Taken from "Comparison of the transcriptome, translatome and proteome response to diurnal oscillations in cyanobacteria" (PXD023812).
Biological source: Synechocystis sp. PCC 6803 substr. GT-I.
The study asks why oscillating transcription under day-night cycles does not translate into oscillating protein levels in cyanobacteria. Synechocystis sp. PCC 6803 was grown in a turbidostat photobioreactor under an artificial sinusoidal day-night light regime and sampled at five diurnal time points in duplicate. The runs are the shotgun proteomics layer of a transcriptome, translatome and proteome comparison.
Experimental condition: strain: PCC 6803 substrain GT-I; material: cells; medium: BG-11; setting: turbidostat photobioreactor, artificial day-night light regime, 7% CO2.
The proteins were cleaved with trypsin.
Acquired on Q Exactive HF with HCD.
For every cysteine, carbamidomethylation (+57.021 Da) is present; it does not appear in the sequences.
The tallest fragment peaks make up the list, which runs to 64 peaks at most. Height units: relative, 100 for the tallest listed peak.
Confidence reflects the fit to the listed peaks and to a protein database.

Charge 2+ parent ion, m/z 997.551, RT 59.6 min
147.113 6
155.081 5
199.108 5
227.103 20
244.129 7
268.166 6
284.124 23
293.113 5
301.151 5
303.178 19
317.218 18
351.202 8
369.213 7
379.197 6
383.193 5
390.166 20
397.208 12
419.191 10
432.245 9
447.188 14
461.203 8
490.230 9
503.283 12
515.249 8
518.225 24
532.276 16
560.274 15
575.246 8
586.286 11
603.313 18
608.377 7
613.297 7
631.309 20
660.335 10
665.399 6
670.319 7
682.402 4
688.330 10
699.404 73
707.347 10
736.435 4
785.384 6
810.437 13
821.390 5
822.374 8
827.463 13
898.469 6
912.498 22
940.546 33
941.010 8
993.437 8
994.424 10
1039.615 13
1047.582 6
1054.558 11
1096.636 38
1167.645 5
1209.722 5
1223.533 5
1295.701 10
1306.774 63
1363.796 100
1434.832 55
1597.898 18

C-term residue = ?
Lysine (K).

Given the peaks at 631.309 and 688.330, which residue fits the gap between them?
The spacing comes out at 57.021. That corresponds to glycine (G), residue mass 57.021.

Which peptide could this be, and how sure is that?
IGPEYAGPLGVLQPVADGIK - very high, 99%

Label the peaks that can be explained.
147.113 y1, 155.081 int(GP), 199.108 int(PE-28), 227.103 int(PE), 268.166 b3, 284.124 int(GPE), 293.113 int(EY), 317.218 y3, 369.213 a4, 379.197 b4-18, 383.193 int(PVAD), 390.166 int(PEY), 397.208 b4, 432.245 y4, 447.188 int(GPEY), 461.203 int(PEYA), 503.283 y5, 518.225 int(PEYAG), 532.276 a5, 560.274 b5, 603.313 a6, 608.377 int(PLGVLQ), 613.297 b6-18, 631.309 b6, 660.335 a7, 670.319 b7-18, 682.402 y14^2+, 688.330 b7, 699.404 y7, 785.384 b8, 810.437 y8-17, 827.463 y8, 898.469 b9, 912.498 y18^2+, 940.546 y9, 941.010 y19^2+, 1039.615 y10, 1054.558 b11, 1096.636 y11, 1167.645 b12, 1209.722 y12, 1295.701 b13, 1306.774 y13, 1363.796 y14, 1434.832 y15, 1597.898 y16